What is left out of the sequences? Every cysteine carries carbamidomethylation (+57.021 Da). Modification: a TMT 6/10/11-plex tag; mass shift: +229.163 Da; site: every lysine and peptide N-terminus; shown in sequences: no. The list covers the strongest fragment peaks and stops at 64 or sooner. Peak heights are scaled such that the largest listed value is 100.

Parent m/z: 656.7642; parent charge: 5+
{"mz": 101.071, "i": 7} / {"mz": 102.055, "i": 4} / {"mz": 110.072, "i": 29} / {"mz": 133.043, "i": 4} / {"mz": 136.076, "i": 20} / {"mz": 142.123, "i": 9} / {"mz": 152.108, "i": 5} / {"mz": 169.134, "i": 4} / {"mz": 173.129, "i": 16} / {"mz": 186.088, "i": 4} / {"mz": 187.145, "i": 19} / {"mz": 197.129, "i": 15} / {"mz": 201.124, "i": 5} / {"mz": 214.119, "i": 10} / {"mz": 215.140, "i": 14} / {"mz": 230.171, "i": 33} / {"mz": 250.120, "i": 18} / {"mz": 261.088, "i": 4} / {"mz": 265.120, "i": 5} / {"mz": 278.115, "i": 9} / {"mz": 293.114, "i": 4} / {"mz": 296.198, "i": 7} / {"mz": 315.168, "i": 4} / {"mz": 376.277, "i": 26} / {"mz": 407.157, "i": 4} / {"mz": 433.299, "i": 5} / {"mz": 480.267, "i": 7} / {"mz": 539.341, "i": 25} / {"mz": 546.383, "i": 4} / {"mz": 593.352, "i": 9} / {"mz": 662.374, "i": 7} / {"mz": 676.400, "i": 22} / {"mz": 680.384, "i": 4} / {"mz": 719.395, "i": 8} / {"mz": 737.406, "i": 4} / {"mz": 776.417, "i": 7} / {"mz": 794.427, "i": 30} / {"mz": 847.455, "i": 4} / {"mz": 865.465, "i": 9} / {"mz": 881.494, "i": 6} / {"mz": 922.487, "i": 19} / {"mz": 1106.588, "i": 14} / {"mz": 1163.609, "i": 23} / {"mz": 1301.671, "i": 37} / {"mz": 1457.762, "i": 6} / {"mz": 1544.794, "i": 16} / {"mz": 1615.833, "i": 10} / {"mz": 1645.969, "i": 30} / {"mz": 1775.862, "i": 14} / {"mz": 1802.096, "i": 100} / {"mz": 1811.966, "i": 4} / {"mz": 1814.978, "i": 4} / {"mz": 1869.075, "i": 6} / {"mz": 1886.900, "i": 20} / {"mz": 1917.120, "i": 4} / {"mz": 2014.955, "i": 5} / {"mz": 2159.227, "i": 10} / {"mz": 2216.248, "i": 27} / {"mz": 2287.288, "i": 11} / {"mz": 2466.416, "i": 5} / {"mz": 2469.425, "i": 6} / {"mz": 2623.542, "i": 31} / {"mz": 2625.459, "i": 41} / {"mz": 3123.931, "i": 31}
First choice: SYLSGGAGAAGGGGADPGNKKWEQK
Est. probability: 99%
Chemical formula: C133[13C]16H235N35[15N]4O43 | Precursor mass error: +0.8 ppm | Bond coverage: 13 of 24 | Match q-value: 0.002 | From protein: Transcriptional repressor protein YY1 (YY1, P25490) | Order not fixed by the main ion series: S1-Y2, G12-A15, P17-Q24
Labelled peaks: 101.07 (Q immonium), 102.06 (E immonium), 136.08 (Y immonium), 186.09 (internal GGA), 230.17 (cleaved tag), 315.17 (internal LSGG), 376.28 (y1), 480.27 (b2), 593.35 (b3), 662.37 (b4-H2O), 680.38 (b4), 719.40 (b5-H2O), 737.41 (b5), 776.42 (b6-H2O), 794.43 (b6), 847.46 (b7-H2O), 865.47 (b7), 922.49 (b8), 1802.10 (y9), 1917.12 (y10), 2159.23 (y14), 2216.25 (y15), 2287.29 (y16)

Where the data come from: The specimen is from Homo sapiens. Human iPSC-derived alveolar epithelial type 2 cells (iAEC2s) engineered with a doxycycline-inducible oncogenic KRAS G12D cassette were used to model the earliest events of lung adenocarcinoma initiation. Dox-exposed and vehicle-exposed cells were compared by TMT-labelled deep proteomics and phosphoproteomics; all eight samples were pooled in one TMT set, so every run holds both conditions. The sample: strain: iPSC line with NKX2-1 GFP and SFTPC tdTomato reporters; material: iPSC-derived alveolar epithelial type 2 cells; genotype: doxycycline-inducible KRAS G12D in AAVS1; extract: whole proteome; tmt mix: doxycycline vs vehicle. Proteins were cut into peptides with trypsin. Mass spectrometer: Q Exactive HF-X. The peak lists were processed by MaxQuant, which moves fragments of known charge to their 1+ m/z.